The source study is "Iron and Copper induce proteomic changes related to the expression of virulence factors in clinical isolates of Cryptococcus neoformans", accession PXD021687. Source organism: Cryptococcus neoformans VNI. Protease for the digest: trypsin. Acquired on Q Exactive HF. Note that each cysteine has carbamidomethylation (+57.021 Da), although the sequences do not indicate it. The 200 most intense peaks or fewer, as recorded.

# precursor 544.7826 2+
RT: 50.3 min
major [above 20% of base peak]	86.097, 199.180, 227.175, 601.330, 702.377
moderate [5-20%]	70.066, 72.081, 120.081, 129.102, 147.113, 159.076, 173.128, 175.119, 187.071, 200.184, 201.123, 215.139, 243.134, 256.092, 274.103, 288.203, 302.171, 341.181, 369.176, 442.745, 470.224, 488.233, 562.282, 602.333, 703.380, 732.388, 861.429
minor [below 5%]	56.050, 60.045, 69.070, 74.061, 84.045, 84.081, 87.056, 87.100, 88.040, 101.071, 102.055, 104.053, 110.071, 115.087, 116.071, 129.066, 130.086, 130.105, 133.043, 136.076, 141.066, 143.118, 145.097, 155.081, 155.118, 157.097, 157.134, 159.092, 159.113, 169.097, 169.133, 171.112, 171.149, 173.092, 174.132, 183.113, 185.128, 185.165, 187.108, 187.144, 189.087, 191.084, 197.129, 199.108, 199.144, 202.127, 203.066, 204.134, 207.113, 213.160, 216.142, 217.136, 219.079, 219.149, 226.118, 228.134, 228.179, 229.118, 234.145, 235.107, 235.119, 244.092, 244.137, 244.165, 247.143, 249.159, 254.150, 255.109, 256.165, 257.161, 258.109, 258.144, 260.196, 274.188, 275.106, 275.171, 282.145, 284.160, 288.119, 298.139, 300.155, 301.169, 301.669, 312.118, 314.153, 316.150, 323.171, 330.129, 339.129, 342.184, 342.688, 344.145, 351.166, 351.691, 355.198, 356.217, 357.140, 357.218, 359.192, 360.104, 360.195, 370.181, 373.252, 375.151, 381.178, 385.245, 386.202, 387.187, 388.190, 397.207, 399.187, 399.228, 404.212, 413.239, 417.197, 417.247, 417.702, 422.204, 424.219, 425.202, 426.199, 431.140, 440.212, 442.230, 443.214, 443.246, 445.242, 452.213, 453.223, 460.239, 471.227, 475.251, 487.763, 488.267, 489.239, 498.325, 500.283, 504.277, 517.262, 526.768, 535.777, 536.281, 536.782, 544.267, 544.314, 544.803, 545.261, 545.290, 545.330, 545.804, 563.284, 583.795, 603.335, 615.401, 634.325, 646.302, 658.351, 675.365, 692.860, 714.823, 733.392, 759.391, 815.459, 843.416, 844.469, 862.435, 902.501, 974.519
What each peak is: 175.119 = y1 +R | 288.203 = y2 +L | 417.247 = y3 +E | 504.277 = y4 +S | 601.330 = y5 +P | 301.169 = y5++ | 702.377 = y6 +T | 351.691 = y6++ | 815.459 = y7 +L | 902.501 = y8 +S | 187.071 = b2 +AD | 274.103 = b3 +S | 387.187 = b4 +L | 488.233 = b5 +T | 442.745 = y8-H2O++ | 256.092 = b3-H2O | 369.176 = b4-H2O | 470.224 = b5-H2O | 159.076 = a2 | 359.192 = a4 | 460.239 = a5 | 535.777 = prec-H2O++ | 171.112 = TP-CO internal | 173.128 = SL-CO internal | 183.113 = SL-H2O internal | 187.144 = LT-CO internal | 197.129 = LT-H2O internal | 199.108 = TP internal | 201.123 = SL internal | 203.066 = DS internal | 215.139 = LT internal | 243.134 = EL internal | 284.160 = SLT-H2O internal | 298.139 = DSL-H2O internal | 302.171 = SLT internal | 316.150 = DSL internal | 417.197 = DSLT internal | 60.045 = imm. S | 70.066 = imm. P | 74.061 = imm. T | 84.045 = imm. E-H2O | 86.097 = imm. L/I | 88.040 = imm. D | 102.055 = imm. E | 87.100 = imm. L/I isotope | 174.132 = SL-CO internal isotope | 202.127 = SL internal isotope | 216.142 = LT internal isotope | 244.137 = EL internal isotope | 275.106 = b3 isotope | 301.669 = y5++ isotope | 360.195 = a4 isotope | 370.181 = b4-H2O isotope | 388.190 = b4 isotope | 443.246 = y8-H2O++ isotope | 471.227 = b5-H2O isotope | 489.239 = b5 isotope | 536.281 = prec-H2O++ isotope | 536.782 = prec-H2O++ 2nd isotope | 602.333 = y5 isotope | 603.335 = y5 2nd isotope | 703.380 = y6 isotope
Sequence: ADSLTPSELR (confidence 0.99)
Modifications: none
Theoretical neutral mass: 1087.5510 Da
Mass error: -0.3 ppm
Explained intensity: 52%
Taxon: Cryptococcus neoformans
Neutral mass: 1087.551 Da
Order not shown by the fragments: A1-D2
Likely also present: ILEGLSAEQK, charge 2, m/z 544.30; its peaks: 147.113 = y1 | 227.175 = b2 | 275.171 = y2 | 356.217 = b3 | 404.212 = y3 | 413.239 = b4 | 475.251 = y4 | 562.282 = y5 | 675.365 = y6 | 732.388 = y7 | 861.429 = y8 | 974.519 = y9